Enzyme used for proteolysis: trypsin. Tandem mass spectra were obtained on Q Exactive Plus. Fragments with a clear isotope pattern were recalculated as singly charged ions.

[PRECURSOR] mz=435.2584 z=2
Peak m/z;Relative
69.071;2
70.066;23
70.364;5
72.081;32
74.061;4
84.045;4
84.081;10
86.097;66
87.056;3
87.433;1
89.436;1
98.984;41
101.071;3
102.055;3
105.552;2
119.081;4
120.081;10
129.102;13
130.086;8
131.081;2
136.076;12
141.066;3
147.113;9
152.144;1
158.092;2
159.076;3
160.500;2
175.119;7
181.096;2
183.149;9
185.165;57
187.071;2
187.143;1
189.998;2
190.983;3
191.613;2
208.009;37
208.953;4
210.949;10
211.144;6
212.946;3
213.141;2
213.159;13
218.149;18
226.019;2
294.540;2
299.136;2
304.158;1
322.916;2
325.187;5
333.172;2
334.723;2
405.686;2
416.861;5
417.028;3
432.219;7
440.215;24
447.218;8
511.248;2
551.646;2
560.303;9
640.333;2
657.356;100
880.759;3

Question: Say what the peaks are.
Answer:
Imm-P 70.066
Imm-V 72.081
Imm-K-17 84.081
Imm-L/I 86.097
Imm-N 87.056
y1-18 129.102
y1-17 130.086
y1 147.113
int. DA-28 159.076
int. IP-28 183.149
a2 185.165
int. DA 187.071
int. IP 211.144
b2 213.159
y2 218.149
int. PLN 325.187
y3 333.172
int. PLND 440.215
y4 447.218
int. PLNDA 511.248
y5 560.303
y6-17 640.333
y6 657.356

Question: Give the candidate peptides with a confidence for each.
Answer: VIPLNDAK - very high, 99%

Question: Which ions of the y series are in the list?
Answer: y1, y2, y3, y4, y5 and y6.

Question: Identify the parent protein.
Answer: NlpC/P60 family protein (SAMN05444388_101515, A0A1M5GQA4), residues 96 to 103; it is shared, with other genes numbering 1.

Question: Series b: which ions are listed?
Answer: b2.

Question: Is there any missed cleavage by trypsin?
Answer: None.